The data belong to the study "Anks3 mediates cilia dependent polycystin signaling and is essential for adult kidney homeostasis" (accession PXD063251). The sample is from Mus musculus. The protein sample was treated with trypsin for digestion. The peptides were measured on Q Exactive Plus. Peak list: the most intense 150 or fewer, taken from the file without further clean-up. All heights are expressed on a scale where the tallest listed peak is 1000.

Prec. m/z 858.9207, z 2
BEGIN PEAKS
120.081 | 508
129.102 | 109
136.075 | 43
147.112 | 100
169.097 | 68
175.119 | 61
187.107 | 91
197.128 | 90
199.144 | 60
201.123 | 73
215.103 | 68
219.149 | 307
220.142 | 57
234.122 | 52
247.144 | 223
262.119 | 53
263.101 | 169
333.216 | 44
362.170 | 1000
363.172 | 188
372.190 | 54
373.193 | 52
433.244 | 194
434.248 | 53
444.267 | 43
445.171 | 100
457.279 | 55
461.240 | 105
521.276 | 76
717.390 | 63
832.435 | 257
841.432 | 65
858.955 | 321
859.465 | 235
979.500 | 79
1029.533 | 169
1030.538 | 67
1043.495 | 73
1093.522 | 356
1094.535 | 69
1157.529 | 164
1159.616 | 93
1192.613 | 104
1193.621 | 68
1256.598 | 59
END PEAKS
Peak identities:
b3	362.170
immonium F	120.081
a2	219.149
b2	247.144
a4	433.244
b3 iso1	363.172
int FD	263.101
y9	1157.529
y1-18	129.102
b4	461.240
y1	147.112
int DV-28	187.107
y4	521.276
y8	1043.495
int DV	215.103
int VV	199.144
y10	1256.598
y4-64	457.279
a4 iso1	434.248
int NF	262.119
int NF-28	234.122
Proposed peptides: {"VFDVVNFDM[Oxidation]INM[Oxidation]LK": "99%"}
PTMs: oxidation on M9 and oxidation on M12 | Chemical formula: C77H121N17O23S2 | Precursor mass error: +0.3 ppm | Matched intensity: 58% | Bond coverage: 7 of 13 | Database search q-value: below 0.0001 | Source protein: Peptidylprolyl isomerase domain and WD repeat-containing protein 1 (Ppwd1, Q8CEC6) | Protein positions: 159-172 | Precursor neutral mass: 1715.827 Da | Order taken from the database: V1-F2, F7-I10, N11-L13